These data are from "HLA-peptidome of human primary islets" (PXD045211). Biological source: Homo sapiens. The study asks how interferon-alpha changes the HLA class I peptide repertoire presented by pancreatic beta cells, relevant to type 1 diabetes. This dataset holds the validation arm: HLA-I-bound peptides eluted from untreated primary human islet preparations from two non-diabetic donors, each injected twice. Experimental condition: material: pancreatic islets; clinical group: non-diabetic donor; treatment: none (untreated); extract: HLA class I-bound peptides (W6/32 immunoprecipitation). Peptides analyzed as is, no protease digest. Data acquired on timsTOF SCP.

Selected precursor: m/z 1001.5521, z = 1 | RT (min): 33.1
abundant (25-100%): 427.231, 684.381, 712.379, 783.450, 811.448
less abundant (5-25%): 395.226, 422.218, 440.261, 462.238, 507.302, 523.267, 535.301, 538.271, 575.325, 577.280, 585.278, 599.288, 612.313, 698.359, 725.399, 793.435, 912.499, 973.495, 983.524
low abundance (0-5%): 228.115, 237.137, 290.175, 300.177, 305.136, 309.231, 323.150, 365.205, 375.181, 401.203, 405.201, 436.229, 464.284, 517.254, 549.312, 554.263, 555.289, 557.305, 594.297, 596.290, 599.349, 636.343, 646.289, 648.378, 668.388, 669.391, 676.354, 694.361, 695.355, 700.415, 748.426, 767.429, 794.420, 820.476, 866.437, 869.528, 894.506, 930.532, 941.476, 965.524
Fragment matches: y3 (290.175) | y4 (427.231) | y5 (555.289) | y6 (612.313) | y7 (725.399) | b5 (575.325) | b6 (712.379) | b7 (811.448) | b8 (912.499) | y5-NH3 (538.271) | y6-H2O (594.297) | y8-H2O (820.476) | b5-H2O (557.305) | b6-H2O (694.361) | b6-NH3 (695.355) | b7-H2O (793.435) | b7-NH3 (794.420) | a6 (684.381) | a7 (783.450) | precursor-H2O (983.524) | internal HV (237.137) | internal GQH (323.150) | internal GQHV (422.218) | internal IGQH (436.229)
Assignment: YLIGQHVTA
Confidence in the match: confident
Calculated mass: 1000.5342 Da | Error: +10.6 ppm | Matched intensity: 72% | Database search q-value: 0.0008 | Source protein: F-box only protein 21 (FBXO21, O94952) | Location: 365-373 | Species: Homo sapiens | Measured neutral mass: 1000.545 Da | Residues the ladder does not order: Y1-L2